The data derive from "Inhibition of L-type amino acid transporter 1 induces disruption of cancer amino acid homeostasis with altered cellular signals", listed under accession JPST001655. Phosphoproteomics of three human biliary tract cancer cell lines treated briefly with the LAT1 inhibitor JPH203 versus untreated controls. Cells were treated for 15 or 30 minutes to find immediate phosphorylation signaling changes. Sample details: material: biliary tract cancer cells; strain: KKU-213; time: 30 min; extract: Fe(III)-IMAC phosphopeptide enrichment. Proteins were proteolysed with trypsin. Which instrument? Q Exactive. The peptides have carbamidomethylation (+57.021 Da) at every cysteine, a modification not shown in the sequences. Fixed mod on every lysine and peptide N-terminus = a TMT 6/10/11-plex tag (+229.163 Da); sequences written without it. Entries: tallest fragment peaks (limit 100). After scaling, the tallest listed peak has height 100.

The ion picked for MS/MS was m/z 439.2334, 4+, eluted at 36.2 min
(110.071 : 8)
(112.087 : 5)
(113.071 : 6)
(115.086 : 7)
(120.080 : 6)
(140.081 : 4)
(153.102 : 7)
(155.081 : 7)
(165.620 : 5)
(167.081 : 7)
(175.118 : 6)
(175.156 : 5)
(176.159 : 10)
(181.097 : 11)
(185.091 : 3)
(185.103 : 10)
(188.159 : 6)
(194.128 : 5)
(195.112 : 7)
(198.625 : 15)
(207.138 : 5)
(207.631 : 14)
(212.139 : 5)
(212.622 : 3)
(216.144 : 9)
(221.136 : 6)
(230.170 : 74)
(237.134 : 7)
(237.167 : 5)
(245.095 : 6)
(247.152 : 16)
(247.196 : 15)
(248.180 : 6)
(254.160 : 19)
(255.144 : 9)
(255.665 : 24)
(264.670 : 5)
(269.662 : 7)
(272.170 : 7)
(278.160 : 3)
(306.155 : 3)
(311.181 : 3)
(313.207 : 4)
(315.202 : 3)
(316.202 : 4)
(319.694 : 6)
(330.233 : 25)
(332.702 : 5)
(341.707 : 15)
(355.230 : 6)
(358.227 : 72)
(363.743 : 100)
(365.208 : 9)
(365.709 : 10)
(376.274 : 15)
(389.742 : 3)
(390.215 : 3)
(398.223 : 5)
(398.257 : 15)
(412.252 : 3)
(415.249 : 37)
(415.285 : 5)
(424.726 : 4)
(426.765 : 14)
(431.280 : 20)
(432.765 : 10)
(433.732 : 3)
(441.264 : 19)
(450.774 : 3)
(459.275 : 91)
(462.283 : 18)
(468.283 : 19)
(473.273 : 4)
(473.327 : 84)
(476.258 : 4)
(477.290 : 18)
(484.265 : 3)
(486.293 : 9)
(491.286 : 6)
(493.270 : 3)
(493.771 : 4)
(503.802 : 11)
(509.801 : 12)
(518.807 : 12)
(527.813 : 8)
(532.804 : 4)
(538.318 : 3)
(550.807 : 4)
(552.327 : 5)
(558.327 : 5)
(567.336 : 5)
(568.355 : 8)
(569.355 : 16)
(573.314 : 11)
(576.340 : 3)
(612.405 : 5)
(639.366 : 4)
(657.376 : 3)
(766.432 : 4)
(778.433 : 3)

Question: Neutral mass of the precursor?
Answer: That works out to 1752.904 Da: (m/z − 1.00728) × 4.

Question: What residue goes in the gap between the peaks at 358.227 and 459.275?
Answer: The difference is 101.048, which corresponds to threonine (T), residue mass 101.048.

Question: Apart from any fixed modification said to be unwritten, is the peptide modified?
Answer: Affirmative: oxidation on M4 and phosphorylation on S7.

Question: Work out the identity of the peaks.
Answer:
112.087 immonium R-NH3
230.170 tag ion
237.167 y_2^2+
245.095 internal-PM[Oxidation]
254.160 internal-PR
330.233 a_1
355.230 y_4-NH3^2+
358.227 b_1
363.743 y_4^2+
376.274 y_1
398.257 y_5-H3PO4^2+
431.280 a_2
441.264 b_2-H2O
459.275 b_2
473.327 y_2
477.290 y_7-H3PO4^2+
538.318 b_3-H2O
550.807 y_8-H3PO4^2+
612.405 y_3-NH3
639.366 b_4-CH4SO

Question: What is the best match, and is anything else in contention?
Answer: QTPM[Oxidation]ASS[Phospho]PRPK
Posterior probability: 85%
Other candidates: QT[Phospho]PM[Oxidation]ASSPRPK, probability 5%
The site of the modification is ambiguous.

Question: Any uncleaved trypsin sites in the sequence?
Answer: Zero missed sites.

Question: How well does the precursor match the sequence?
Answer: Error +2.6 ppm vs. calculated m/z 439.2323.

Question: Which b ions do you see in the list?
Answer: b1 and b2.